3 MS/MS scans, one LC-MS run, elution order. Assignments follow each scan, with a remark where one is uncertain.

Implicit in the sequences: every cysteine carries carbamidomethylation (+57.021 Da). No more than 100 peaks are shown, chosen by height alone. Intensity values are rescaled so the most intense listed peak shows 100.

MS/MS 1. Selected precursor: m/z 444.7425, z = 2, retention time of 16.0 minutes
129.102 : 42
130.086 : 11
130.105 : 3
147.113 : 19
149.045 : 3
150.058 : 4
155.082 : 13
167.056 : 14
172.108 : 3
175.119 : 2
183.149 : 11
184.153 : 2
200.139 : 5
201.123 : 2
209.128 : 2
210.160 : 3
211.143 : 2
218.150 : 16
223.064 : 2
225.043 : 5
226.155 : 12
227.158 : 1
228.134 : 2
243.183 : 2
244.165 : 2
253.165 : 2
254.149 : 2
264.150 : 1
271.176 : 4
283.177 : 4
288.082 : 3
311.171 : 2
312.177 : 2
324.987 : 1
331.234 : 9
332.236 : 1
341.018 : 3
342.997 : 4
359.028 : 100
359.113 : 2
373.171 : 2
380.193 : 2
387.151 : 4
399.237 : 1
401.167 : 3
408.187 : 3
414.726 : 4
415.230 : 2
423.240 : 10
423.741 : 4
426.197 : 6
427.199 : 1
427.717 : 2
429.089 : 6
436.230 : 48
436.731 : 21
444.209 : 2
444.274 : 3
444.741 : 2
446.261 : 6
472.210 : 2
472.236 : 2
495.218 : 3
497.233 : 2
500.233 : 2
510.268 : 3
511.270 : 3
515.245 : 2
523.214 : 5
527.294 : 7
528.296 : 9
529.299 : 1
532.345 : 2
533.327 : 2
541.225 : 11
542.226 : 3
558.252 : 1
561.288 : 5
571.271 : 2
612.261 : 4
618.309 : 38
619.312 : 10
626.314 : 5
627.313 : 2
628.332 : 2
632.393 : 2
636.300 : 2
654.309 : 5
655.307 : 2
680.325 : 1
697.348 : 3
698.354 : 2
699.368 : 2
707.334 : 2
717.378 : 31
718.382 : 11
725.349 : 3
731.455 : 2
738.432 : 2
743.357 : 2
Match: (+43.01)-KVGDDIAK
Confidence in the match: high, 90%
PTMs: carbamylation on the N-terminus
Explained intensity: 51%
Backbone bonds with an ion: 6 of 7
Fragment ions:
parent-NH3++: 436.230
y1-H2O+: 129.102
y6+: 618.309
y7+: 717.378
parent-NH3++ isotope: 436.731
y1+: 147.113
y2+: 218.150
b5-NH3+: 541.225
y1-NH3+: 130.086
y7+ isotope: 718.382
y6+ isotope: 619.312
y3+: 331.234
b4-NH3+: 426.197
b6-NH3+: 654.309
y2-H2O+: 200.139
y5+: 561.288
int VGDD: 387.151
b2+: 271.176
int GDD: 288.082
y1-H2O+ isotope: 130.105
b7-NH3+: 725.349
b1+: 172.108
b5-NH3+ isotope: 542.226
int GDDI: 401.167
b3-NH3+: 311.171
b2-NH3+: 254.149
b2-H2O+: 253.165
y2-NH3+: 201.123
parent++: 444.741
a2+: 243.183
y7-H2O+: 699.368
b6-NH3+ isotope: 655.307
b4-NH3+ isotope: 427.199
y3+ isotope: 332.236
b5+: 558.252

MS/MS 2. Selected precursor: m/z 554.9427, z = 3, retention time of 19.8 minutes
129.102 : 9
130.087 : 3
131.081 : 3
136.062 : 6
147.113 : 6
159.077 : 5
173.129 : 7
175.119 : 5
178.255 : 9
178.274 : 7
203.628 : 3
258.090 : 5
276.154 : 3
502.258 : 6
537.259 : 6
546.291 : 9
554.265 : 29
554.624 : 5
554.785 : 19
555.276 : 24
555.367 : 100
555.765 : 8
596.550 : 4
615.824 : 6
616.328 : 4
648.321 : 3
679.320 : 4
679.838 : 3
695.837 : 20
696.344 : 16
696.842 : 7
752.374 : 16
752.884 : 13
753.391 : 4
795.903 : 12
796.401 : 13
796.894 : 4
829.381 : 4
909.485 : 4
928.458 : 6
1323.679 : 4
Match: ASLCERSPLDEKEK via the M+1 peak
Confidence in the match: very high, 99%
PTMs: only the fixed ones
Explained intensity: 31%
Backbone bonds with an ion: 7 of 13
Fragment ions:
y11++: 695.837
y12++: 752.374
y11++ isotope: 696.344
y13++ isotope: 796.401
y13++: 795.903
y1-H2O+: 129.102
y11++ 2nd isotope: 696.842
y8-NH3+: 928.458
y10++: 615.824
y1+: 147.113
b2+: 159.077
y10++ isotope: 616.328
y5+: 648.321
a2+: 131.081
y1-NH3+: 130.087
y2+: 276.154

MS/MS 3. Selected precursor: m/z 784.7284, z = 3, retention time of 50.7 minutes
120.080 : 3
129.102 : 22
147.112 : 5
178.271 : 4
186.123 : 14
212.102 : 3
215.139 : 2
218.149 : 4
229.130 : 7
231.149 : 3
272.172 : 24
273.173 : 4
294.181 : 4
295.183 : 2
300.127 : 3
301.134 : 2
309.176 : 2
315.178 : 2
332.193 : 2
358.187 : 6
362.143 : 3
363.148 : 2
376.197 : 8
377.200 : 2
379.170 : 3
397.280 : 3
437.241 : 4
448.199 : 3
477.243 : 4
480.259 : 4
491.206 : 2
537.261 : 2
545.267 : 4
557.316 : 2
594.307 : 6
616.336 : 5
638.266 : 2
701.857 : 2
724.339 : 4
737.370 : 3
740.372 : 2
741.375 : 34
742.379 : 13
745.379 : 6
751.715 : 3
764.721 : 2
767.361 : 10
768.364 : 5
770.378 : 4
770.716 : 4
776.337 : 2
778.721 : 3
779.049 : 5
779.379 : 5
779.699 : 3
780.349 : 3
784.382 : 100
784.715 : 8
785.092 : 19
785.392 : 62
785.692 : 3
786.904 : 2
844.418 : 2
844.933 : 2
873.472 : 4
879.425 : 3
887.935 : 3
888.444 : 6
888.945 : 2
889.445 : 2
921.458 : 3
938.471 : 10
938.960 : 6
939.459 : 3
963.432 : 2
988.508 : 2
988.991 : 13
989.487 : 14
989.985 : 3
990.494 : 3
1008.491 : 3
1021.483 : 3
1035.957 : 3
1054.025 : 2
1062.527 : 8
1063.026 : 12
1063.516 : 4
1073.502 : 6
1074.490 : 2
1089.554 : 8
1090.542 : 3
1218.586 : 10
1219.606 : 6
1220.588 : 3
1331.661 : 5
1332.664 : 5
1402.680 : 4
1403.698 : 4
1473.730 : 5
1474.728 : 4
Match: (+43.01)-GKFTTSDVAAIETDKEGVQNAK
Confidence in the match: low, 60%
Next best: GK(+43.01)FTTSDVAAIETDKEGVQNAK (very low, 30%)
The peaks do not settle the modification site.
Fragment ions (best match):
y1-H2O+: 129.102
y19++ isotope: 989.487
y19++: 988.991
y20++ isotope: 1063.026
y18++: 938.471
y11+: 1218.586
y20++: 1062.527
b3+: 376.197
y10+: 1089.554
b2+: 229.130
b3-H2O+: 358.187
y7+: 745.379
y6+: 616.336
y14+: 1473.730
parent-NH3+++ isotope: 779.379
parent-NH3+++: 779.049
y12+: 1331.661
y12+ isotope: 1332.664
y1+: 147.112
y14+ isotope: 1474.728
b4+: 477.243
y10++: 545.267
y8++: 437.241
y2+: 218.149
y8+: 873.472
y19++ 2nd isotope: 989.985
y14++: 737.370
immonium F: 120.080
b8+: 879.425
parent-H2O+++: 778.721
b7+: 780.349
b2-NH3+: 212.102
b10+: 1021.483
y17++: 887.935
y19++ 3rd isotope: 990.494
y9+: 988.508
y15++: 786.904
b3+ isotope: 377.200
y13++: 701.857
y3+: 332.193
y16++: 844.418
y20-NH3++: 1054.025

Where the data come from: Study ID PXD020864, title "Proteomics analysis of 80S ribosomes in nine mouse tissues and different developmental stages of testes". Sampled organism(s): Mus musculus. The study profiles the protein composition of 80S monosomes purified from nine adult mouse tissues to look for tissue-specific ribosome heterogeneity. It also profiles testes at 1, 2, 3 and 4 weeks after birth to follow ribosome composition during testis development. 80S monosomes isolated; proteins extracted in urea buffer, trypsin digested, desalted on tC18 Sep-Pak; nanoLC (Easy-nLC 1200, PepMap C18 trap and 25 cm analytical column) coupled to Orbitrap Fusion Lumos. Sample conditions: material: kidney; time: adult; extract: 80S ribosome (monosome) proteins. The protein sample was treated with trypsin for digestion. Fragmentation by HCD; spectra measured on Orbitrap Fusion Lumos.